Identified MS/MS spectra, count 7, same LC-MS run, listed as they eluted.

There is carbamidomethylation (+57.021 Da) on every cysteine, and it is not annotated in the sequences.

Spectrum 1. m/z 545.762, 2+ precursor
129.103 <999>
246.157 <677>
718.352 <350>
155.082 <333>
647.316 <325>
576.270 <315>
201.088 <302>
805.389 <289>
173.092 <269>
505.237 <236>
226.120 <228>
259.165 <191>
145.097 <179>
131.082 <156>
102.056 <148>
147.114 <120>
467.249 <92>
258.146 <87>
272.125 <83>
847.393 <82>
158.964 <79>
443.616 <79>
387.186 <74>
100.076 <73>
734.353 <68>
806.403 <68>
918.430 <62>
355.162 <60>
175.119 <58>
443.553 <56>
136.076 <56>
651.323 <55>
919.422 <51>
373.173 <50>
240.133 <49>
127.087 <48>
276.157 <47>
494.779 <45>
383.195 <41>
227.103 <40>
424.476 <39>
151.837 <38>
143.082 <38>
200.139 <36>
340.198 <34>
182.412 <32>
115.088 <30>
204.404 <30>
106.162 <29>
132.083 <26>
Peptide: ATAEAAAGSDAR
Estimated confidence: 0.99
Modified residues: none | Theoretical neutral mass: 1089.5051 Da | Backbone bonds with an ion: 8 of 11 | Protein match: UPF0597 protein FUT82_11560 (FUT82_11560, A0A0B7GYP6) | Residues the ladder does not order: A1-T2, G8-D10
Fragment assignments:
- 102.056: E immonium
- 115.088: int(AA-CO)
- 143.082: int(AA)
- 145.097: a2
- 155.082: b2-H2O
- 173.092: b2
- 175.119: y1
- 201.088: int(AE)
- 226.120: b3-H2O
- 246.157: y2
- 272.125: int(AEA)
- 355.162: b4-H2O
- 373.173: b4
- 505.237: y5
- 576.270: y6
- 647.316: y7
- 718.352: y8
- 847.393: y9
- 918.430: y10

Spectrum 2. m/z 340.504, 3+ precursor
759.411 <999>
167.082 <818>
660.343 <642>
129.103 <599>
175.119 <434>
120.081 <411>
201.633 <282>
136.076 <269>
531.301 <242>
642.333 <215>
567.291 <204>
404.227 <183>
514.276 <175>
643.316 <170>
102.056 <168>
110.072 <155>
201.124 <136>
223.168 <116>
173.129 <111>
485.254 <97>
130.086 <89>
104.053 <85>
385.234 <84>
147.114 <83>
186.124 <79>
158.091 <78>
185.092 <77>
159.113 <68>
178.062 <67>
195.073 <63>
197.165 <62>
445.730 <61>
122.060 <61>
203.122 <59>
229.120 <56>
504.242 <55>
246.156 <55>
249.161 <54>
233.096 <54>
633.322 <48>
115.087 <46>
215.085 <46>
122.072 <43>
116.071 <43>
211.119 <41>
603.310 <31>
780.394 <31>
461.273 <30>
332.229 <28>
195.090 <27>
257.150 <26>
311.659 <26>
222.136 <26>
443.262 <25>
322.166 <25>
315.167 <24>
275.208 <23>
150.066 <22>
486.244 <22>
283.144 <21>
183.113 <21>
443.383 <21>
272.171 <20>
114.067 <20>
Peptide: EMVEEARR
Estimated confidence: 0.99
Modified residues: none | Theoretical neutral mass: 1018.4866 Da | Backbone bonds with an ion: 6 of 7 | Protein match: Histidinol-phosphatase (FUT82_11690, A0A0B7GW58) | Residues the ladder does not order: A6-R7
Fragment assignments:
- 102.056: a1
- 104.053: M immonium
- 158.091: y1-NH3
- 175.119: y1
- 201.124: int(VE-CO)
- 201.633: y3²⁺
- 229.120: int(VE)
- 233.096: a2
- 257.150: y4-H2O²⁺
- 322.166: y5-NH3²⁺
- 385.234: y3-NH3
- 445.730: y7²⁺
- 514.276: y4-NH3
- 531.301: y4
- 642.333: y5-H2O
- 643.316: y5-NH3
- 660.343: y5
- 759.411: y6

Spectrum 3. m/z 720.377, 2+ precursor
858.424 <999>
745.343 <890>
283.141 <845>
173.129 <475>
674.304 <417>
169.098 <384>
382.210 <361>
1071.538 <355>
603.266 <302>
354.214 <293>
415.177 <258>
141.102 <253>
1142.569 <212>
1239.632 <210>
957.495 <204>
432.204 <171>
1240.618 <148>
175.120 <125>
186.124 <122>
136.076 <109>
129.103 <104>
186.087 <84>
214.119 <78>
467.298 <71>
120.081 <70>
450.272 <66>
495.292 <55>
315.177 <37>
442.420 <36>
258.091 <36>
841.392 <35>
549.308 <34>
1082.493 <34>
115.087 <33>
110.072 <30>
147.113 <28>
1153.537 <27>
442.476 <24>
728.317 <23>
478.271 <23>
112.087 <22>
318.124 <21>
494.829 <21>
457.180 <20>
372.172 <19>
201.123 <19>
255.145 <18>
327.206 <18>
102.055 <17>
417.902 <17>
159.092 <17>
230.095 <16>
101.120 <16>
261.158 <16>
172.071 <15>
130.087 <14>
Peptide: SIPANVLAAGNPCR
Estimated confidence: 0.99
Modified residues: only the fixed ones | Theoretical neutral mass: 1438.7351 Da | Backbone bonds with an ion: 10 of 13 | Protein match: Acetyltransferase (FUT82_09770, A0A0B7GVJ7) | Residues the ladder does not order: S1-I2, G10-N11, P12-C13
Fragment assignments:
- 112.087: R-NH3 immonium
- 141.102: int(PA-CO)
- 169.098: int(PA)
- 172.071: int(GN)
- 173.129: a2
- 175.120: y1
- 186.087: int(AN)
- 186.124: int(NV-CO)
- 201.123: b2
- 214.119: int(NV)
- 230.095: int(PC-CO)
- 258.091: int(PC)
- 283.141: int(PAN)
- 318.124: y2-NH3
- 327.206: int(NVL)
- 382.210: int(PANV)
- 415.177: y3-NH3
- 432.204: y3
- 495.292: int(PANVL)
- 603.266: y5
- 674.304: y6
- 728.317: y7-NH3
- 745.343: y7
- 841.392: y8-NH3
- 858.424: y8
- 957.495: y9
- 1071.538: y10
- 1142.569: y11
- 1239.632: y12

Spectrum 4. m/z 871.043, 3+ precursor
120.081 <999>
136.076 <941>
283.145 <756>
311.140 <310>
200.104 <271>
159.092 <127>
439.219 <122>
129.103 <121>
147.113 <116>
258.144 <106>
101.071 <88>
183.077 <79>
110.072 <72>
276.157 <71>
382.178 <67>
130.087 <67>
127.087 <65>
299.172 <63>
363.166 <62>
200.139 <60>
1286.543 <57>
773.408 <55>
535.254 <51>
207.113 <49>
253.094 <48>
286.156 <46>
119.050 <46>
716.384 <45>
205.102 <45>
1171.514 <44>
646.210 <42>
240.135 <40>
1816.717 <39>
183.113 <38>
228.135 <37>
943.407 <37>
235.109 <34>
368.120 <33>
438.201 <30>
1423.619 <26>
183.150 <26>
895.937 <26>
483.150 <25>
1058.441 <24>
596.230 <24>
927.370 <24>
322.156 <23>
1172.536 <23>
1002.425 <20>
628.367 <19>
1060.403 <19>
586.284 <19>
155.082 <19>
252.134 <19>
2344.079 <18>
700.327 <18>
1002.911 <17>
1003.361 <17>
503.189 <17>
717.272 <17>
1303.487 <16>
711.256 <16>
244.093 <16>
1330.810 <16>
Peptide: FYAQVWYDDHDLDENNFYEK
Estimated confidence: 0.99
Modified residues: none | Theoretical neutral mass: 2610.0975 Da | Backbone bonds with an ion: 13 of 19 | Residues the ladder does not order: F1-Y2, Q4-W6, Y7-D9, E14-N15
Fragment assignments:
- 101.071: Q immonium
- 110.072: H immonium
- 120.081: F immonium
- 129.103: y1-H2O
- 130.087: y1-NH3
- 136.076: Y immonium
- 147.113: y1
- 159.092: W immonium
- 200.104: int(AQ)
- 200.139: int(QV-CO)
- 207.113: int(YA-CO)
- 228.135: int(QV)
- 235.109: int(YA)
- 244.093: int(EN)
- 253.094: int(DH)
- 258.144: y2-H2O
- 276.157: y2
- 283.145: a2
- 286.156: int(VW)
- 299.172: int(AQV)
- 311.140: b2
- 363.166: int(YAQ)
- 368.120: int(DDH)
- 382.178: b3
- 439.219: y3
- 483.150: int(DDHD)
- 586.284: y4
- 700.327: y5
- 943.407: y7
- 1058.441: y8
- 1171.514: y9
- 1286.543: y10
- 1423.619: y11
- 1816.717: y14

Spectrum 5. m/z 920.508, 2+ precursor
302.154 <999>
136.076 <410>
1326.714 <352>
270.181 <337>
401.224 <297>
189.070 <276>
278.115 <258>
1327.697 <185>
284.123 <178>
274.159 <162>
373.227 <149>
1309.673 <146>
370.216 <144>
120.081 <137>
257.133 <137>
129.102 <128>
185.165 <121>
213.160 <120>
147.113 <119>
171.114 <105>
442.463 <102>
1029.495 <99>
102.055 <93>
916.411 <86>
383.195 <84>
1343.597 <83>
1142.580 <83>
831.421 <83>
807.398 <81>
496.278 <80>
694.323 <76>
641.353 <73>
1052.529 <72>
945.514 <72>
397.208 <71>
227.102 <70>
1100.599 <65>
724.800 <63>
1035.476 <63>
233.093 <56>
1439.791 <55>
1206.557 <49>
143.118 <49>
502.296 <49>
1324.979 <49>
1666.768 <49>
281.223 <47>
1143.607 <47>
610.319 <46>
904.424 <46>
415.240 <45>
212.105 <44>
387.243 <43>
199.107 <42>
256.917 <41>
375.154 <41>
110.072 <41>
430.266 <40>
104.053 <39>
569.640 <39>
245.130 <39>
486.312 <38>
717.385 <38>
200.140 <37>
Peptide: MGIVLPEGVLNNTNLQK
Estimated confidence: 0.99
Modified residues: none | Theoretical neutral mass: 1838.9924 Da | Backbone bonds with an ion: 9 of 16 | Protein match: N-6 DNA methylase (FUT82_08430, A0A0B7H098) | Residues the ladder does not order: M1-G2, P6-E7, G8-L10, N12-T13, N14-Q16
Fragment assignments:
- 102.055: E immonium
- 104.053: M immonium
- 129.102: y1-H2O
- 147.113: y1
- 189.070: b2
- 270.181: int(GIV)
- 274.159: a3
- 284.123: int(PEG)
- 302.154: b3
- 373.227: a4
- 383.195: int(PEGV)
- 397.208: int(LPEG)
- 401.224: b4
- 496.278: int(PEGVL)
- 502.296: y4
- 610.319: int(PEGVLN)
- 717.385: y6
- 831.421: y7
- 1100.599: y10
- 1309.673: y12-NH3
- 1326.714: y12
- 1439.791: y13

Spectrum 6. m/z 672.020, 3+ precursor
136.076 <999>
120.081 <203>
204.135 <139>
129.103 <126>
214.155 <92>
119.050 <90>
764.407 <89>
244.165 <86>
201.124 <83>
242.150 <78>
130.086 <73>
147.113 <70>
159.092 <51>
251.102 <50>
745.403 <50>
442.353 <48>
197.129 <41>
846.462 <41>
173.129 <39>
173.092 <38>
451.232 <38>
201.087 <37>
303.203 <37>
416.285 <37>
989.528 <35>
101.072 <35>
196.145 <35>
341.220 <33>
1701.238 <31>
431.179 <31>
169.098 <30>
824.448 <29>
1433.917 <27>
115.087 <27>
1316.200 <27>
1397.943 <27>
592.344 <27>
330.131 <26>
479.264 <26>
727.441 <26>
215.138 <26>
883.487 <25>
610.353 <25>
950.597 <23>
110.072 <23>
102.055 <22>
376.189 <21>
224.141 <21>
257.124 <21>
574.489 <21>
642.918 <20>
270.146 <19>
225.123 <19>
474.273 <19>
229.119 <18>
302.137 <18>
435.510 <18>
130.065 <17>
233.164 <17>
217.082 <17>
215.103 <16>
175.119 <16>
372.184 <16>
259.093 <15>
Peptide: QIVSSLVDYYTAEELVGK
Estimated confidence: 0.99
Modified residues: none | Theoretical neutral mass: 2013.0306 Da | Backbone bonds with an ion: 9 of 17 | Residues the ladder does not order: Q1-I2, S4-V7, D8-Y10, A12-E14
Fragment assignments:
- 101.072: a1
- 102.055: E immonium
- 129.103: y1-H2O
- 130.086: y1-NH3
- 136.076: Y immonium
- 147.113: y1
- 173.092: int(TA)
- 173.129: int(SL-CO)
- 201.087: int(AE)
- 201.124: int(SL)
- 204.135: y2
- 214.155: a2
- 215.103: int(VD)
- 224.141: b2-H2O
- 225.123: b2-NH3
- 242.150: b2
- 259.093: int(EE)
- 302.137: int(TAE)
- 303.203: y3
- 330.131: int(AEE)
- 341.220: b3
- 416.285: y4
- 431.179: int(TAEE)
- 610.353: b6-H2O
- 727.441: b7
- 745.403: y7
- 824.448: b8-H2O
- 846.462: y8

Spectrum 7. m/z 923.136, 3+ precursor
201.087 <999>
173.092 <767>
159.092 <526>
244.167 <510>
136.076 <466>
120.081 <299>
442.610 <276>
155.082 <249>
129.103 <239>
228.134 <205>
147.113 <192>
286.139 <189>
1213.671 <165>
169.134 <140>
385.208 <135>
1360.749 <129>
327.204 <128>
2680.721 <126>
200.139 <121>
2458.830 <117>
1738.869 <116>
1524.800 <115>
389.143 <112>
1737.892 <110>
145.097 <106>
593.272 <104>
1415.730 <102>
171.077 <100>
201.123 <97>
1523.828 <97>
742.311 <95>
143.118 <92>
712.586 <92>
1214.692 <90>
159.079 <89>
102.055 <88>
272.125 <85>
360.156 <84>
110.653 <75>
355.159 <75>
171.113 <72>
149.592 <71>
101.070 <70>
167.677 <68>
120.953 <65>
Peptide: AEATSDWVGIDVYFSEEEIRLLPK
Estimated confidence: 0.90
Modified residues: none | Theoretical neutral mass: 2766.3752 Da | Backbone bonds with an ion: 8 of 23 | Protein match: Uncharacterized protein (TPHV1_310012, A0A0B7GV42) | Residues the ladder does not order: A1-E2, T4-I10, D11-V12, S15-L22
Fragment assignments:
- 102.055: E immonium
- 120.081: F immonium
- 129.103: y1-H2O
- 136.076: Y immonium
- 143.118: int(GI-CO)
- 147.113: y1
- 159.092: W immonium
- 171.113: int(GI)
- 173.092: a2
- 201.087: b2
- 244.167: y2
- 272.125: b3
- 286.139: int(GID)
- 355.159: b4-H2O
- 385.208: int(VGID)
- 389.143: int(SDW)
- 1213.671: y10
- 1360.749: y11
- 1523.828: y12
- 1737.892: y14

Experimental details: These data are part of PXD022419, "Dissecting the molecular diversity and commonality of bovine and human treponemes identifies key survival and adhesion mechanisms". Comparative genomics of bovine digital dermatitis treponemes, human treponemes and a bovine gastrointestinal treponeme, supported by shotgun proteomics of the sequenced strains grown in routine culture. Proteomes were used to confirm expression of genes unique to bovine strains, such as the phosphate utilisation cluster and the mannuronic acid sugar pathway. Recorded for this sample: material: cell pellet. The sample was digested using trypsin. Spectra were acquired on Q Exactive.